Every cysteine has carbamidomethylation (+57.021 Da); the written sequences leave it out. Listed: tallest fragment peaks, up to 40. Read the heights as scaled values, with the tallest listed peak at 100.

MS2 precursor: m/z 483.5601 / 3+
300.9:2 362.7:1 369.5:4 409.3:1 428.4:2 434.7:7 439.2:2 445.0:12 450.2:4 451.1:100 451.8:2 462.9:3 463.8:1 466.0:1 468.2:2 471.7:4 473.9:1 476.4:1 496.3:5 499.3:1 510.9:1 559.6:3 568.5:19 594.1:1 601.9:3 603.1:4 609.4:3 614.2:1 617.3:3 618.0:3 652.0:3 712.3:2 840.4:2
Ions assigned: 369.5 = y6^2+; 451.1 = parent-98^3+; 471.7 = b9-98^2+; 496.3 = y4; 568.5 = y10-98^2+; 603.1 = b11-98^2+; 609.4 = y5; 617.3 = y10^2+; 652.0 = b11^2+
Plausible peptides:
#1 SKDS(ph)VDKISFDK: 99%
Chemical formula: C59H98N15O25P; Monoisotopic mass: 1447.6596 Da; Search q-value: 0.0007; Precursor neutral mass: 1447.658 Da; Residues the ladder does not order: S1-K2, D3-D6, S9-D11

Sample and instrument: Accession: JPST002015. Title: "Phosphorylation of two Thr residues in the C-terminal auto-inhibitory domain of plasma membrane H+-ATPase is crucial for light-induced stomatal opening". The specimen is from Arabidopsis thaliana. The study asks how blue light activates the plasma membrane H+-ATPase in Arabidopsis guard cells. Guard cell protoplasts pre-illuminated with red light were given a blue light pulse and sampled before and at timepoints after the pulse for phosphoproteome analysis. Site-directed mutants of AHA1 phosphosites were used to test function. Sample conditions: material: guard cell protoplasts; extract: phosphopeptides (HAMMOC enrichment). Protein digestion was performed with trypsin. MS/MS acquired on LTQ Orbitrap. Fragment tolerance: 0.5 m/z.